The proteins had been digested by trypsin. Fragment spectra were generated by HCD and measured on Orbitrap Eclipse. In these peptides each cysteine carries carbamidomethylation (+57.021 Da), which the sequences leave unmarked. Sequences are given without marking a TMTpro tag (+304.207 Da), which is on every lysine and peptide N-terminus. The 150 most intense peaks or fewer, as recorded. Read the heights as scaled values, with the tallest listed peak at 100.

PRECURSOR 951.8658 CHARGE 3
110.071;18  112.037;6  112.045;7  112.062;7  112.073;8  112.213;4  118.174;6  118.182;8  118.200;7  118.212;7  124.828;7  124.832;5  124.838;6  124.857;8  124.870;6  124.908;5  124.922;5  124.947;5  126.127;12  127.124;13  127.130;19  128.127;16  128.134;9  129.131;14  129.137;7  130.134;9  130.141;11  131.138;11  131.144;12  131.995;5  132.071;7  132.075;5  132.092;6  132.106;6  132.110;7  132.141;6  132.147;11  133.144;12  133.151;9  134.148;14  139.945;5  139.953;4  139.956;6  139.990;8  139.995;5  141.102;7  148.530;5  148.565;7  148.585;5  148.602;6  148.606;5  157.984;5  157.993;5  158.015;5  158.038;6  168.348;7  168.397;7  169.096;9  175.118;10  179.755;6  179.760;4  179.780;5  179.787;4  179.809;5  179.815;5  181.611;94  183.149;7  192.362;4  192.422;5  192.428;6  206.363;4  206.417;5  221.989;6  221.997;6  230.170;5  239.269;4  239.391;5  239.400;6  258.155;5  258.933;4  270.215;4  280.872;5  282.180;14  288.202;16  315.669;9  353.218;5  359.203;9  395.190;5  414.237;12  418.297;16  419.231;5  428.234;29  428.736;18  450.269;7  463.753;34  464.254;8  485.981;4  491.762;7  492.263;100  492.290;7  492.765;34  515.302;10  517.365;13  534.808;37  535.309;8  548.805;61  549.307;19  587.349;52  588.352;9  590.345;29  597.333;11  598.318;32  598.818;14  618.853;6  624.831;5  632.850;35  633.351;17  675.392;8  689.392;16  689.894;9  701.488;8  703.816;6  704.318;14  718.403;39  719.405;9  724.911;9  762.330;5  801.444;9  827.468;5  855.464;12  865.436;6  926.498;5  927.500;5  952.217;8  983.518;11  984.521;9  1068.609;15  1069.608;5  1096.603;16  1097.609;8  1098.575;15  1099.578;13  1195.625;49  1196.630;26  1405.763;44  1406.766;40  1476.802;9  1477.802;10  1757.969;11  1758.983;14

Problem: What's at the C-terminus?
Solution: R, arginine.

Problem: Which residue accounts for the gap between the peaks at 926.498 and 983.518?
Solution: The gap comes to 57.020. The residue that fits is glycine (G), residue mass 57.021.

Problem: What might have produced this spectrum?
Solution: LGDQHAGLPALAPIPPAEVDGLEIR
Conf.: 0.99

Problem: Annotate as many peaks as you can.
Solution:
  110.071 imm(H)
  126.127 tag reporter
  127.124 tag reporter
  127.130 tag reporter
  128.127 tag reporter
  128.134 tag reporter
  129.131 tag reporter
  129.137 tag reporter
  130.134 tag reporter
  130.141 tag reporter
  131.138 tag reporter
  131.144 tag reporter
  132.141 tag reporter
  132.147 tag reporter
  133.144 tag reporter
  133.151 tag reporter
  134.148 tag reporter
  141.102 internal PA-CO
  169.096 internal PA
  175.118 y1
  282.180 internal LPA
  288.202 y2
  353.218 internal PALA
  395.190 internal PPAE
  418.297 b1
  419.231 b5-H2O²⁺
  428.234 b5²⁺
  428.736 b5²⁺ M+1
  450.269 internal PALAP
  463.753 b6²⁺
  464.254 b6²⁺ M+1
  492.263 b7²⁺
  492.765 b7²⁺ M+1
  548.805 b8²⁺
  549.307 b8²⁺ M+1
  587.349 y5
  588.352 y5 M+1
  590.345 b3
  597.333 b9²⁺
  598.318 y11²⁺
  598.818 y11²⁺ M+1
  632.850 b10²⁺
  633.351 b10²⁺ M+1
  689.392 b11²⁺
  689.894 b11²⁺ M+1
  718.403 b4
  719.405 b4 M+1
  724.911 b12²⁺
  801.444 y7
  827.468 a5
  855.464 b5
  926.498 b6
  927.500 b6 M+1
  983.518 b7
  984.521 b7 M+1
  1068.609 a8
  1069.608 a8 M+1
  1096.603 b8
  1097.609 b8 M+1
  1098.575 y10
  1099.578 y10 M+1
  1195.625 y11
  1196.630 y11 M+1
  1405.763 y13
  1406.766 y13 M+1
  1476.802 y14
  1477.802 y14 M+1
  1757.969 y17
  1758.983 y17 M+1

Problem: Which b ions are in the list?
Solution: b1, b3, b4, b5, b6, b7, b8, b9, b10, b11 and b12.

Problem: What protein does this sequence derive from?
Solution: Thrombospondin-3 (THBS3, P49746), residues 147 to 171.